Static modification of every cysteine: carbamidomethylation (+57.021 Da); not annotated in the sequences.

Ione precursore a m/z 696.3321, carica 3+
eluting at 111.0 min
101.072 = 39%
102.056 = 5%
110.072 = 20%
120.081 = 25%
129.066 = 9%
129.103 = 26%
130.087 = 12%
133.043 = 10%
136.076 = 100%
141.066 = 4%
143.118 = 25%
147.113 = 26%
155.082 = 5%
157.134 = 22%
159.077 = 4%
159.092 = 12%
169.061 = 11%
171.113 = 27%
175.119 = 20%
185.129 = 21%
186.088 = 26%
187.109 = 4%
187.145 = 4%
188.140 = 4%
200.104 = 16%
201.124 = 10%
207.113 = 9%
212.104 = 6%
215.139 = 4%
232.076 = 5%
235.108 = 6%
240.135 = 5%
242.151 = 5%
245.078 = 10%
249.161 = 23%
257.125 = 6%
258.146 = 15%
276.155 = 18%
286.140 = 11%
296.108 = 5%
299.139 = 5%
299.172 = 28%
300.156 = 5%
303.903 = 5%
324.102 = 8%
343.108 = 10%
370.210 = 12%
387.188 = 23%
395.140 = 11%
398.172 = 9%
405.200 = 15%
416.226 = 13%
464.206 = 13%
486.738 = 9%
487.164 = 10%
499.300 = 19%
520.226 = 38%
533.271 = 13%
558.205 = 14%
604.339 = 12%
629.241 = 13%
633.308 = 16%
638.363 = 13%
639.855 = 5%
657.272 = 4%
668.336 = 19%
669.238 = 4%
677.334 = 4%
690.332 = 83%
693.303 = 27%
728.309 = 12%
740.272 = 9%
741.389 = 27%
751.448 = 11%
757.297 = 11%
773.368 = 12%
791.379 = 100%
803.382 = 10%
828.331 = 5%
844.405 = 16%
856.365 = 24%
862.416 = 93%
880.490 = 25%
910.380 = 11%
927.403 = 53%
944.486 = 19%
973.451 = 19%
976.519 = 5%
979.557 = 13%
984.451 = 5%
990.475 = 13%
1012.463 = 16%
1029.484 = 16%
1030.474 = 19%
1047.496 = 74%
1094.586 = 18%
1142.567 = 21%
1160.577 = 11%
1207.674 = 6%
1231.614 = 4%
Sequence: VAQACYYALGQATGLDEEK (0.99)
Modifications: only the fixed ones
Intensity explained: 71%
Cleavages seen: 16 of 18
From protein: Trichohyalin (TCHH, Q07283)
Location: 81-99
Taxon: Homo sapiens
Precursor neutral mass: 2085.974 Da
Order not fixed by the main ion series: V1-A2, C5-Y6
Fragment assignments:
- 101.07: immonium Q
- 102.06: immonium E
- 129.10: y1-H2O
- 130.09: y1-NH3
- 133.04: immonium C(cam)
- 136.08: immonium Y
- 141.07: internal-TG-H2O
- 143.12: a2
- 147.11: y1
- 157.13: internal-AL-CO
- 159.08: internal-TG
- 171.11: b2
- 185.13: internal-AL
- 186.09: internal-GQ
- 200.10: internal-AQ
- 207.11: internal-YA-CO
- 232.08: internal-AC
- 235.11: internal-YA
- 242.15: internal-ALG
- 245.08: internal-DE
- 257.13: internal-GQA
- 258.15: y2-H2O
- 276.16: y2
- 286.14: internal-GLD
- 296.11: internal-CY-CO
- 299.17: b3
- 324.10: internal-CY
- 370.21: b4
- 387.19: y3-H2O
- 395.14: internal-ACY
- 398.17: internal-YYA
- 405.20: y3
- 486.74: y9-H2O^2+
- 487.16: internal-CYY
- 520.23: y4
- 558.21: internal-ACYY
- 633.31: y5
- 690.33: y6
- 693.30: b6
- 773.37: y7-H2O
- 791.38: y7
- 844.41: y8-H2O
- 856.37: b7
- 862.42: y8
- 910.38: b8-NH3
- 927.40: b8
- 973.45: y9-NH3
- 990.48: y9
- 1029.48: y10-H2O
- 1030.47: y10-NH3
- 1047.50: y10
- 1142.57: y11-H2O
- 1160.58: y11
- 1231.61: y12

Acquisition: Organism(s): Homo sapiens. Conditions of this sample: material: stimulated saliva; extract: LysC and trypsin digest; method: nano-LC C18 reversed phase, Q Exactive HF, top12 DDA HCD. Protein digestion was performed with trypsin. Fragmentation technique: HCD.